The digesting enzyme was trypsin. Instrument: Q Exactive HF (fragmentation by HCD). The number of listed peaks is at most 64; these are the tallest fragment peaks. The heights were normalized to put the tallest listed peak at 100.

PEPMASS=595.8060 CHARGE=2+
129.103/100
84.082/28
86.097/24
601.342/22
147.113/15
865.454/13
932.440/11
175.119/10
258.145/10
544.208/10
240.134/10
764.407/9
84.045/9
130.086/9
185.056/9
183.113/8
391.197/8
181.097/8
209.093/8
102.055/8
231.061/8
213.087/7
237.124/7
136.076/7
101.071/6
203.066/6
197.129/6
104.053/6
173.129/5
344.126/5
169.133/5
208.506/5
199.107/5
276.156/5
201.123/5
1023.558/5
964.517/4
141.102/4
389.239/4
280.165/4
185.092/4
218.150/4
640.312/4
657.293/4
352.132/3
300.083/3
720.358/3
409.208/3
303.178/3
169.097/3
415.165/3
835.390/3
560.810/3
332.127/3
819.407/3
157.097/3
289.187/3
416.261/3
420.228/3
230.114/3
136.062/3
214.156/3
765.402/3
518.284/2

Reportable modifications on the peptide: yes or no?
No reportable modification.

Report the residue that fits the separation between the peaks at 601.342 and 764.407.
Subtraction gives 163.065, which matches the residue mass of tyrosine (Y) (163.063).

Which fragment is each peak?
mz,ion
175.119,y1 +R
303.178,y2 +Q
416.261,y3 +L
601.342,y5 +GQ
764.407,y6 +Y
865.454,y7 +T
964.517,y8 +V
209.093,b2-H2O
409.208,b4-H2O
102.055,a1
199.107,a2
84.045,imm E-H2O
86.097,imm L/I
101.071,imm Q
136.076,imm Y

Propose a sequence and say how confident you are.
  EPVTYGQLQR (prob. 99%)

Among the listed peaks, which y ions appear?
y1, y2, y3, y5, y6, y7 and y8.

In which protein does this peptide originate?
Plectin (PYGM, A0ABI7VTX6), residues 3574 to 3583.